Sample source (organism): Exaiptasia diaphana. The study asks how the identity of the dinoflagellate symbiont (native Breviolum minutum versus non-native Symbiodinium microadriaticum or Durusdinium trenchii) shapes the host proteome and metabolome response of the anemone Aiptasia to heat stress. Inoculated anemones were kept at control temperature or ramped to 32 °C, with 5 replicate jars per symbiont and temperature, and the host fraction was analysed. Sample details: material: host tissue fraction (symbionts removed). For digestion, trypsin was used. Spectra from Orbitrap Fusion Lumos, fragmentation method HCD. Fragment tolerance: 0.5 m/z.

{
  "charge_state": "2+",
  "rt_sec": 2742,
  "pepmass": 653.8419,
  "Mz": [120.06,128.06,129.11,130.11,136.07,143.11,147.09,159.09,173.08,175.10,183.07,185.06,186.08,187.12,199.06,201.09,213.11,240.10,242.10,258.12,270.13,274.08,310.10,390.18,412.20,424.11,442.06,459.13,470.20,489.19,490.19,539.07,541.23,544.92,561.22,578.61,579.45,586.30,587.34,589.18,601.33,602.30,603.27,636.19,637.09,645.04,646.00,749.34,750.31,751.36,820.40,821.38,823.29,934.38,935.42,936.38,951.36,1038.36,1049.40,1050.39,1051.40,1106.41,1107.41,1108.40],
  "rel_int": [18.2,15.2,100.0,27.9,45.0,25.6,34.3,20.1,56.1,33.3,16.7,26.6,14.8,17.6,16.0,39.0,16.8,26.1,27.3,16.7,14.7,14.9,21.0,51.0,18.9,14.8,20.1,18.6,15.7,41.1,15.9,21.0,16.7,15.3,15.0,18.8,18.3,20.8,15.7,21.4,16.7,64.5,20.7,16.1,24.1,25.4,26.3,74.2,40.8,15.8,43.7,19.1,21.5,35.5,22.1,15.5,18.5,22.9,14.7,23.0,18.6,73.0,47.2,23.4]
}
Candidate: VTGDNAFLVSQR 0.99
Mods: none
Precursor mass error: +1.2 ppm
Explained intensity: 49%
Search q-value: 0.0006
From protein: MAM and LDL-receptor class A domain-containing protein 1-like (A0A913XHN7)
Position in protein: 686-697
Organism: Exaiptasia diaphana
Neutral mass: 1305.669 Da
Fragment matches:
m/z 175.10: y1
m/z 390.18: y3
m/z 489.19: y4
m/z 602.30: y5
m/z 749.34: y6
m/z 820.40: y7
m/z 934.38: y8
m/z 1049.40: y9
m/z 1106.41: y10
m/z 201.09: b2
m/z 258.12: b3
m/z 183.07: b2-H2O
m/z 240.10: b3-H2O
m/z 470.20: b5-NH3
m/z 541.23: b6-NH3
m/z 173.08: a2
m/z 459.13: a5
m/z 645.04: prec-H2O++
m/z 120.06: immonium F
m/z 490.19: y4 isotope
m/z 603.27: y5 isotope
m/z 750.31: y6 isotope
m/z 821.38: y7 isotope
m/z 935.42: y8 isotope
m/z 1107.41: y10 isotope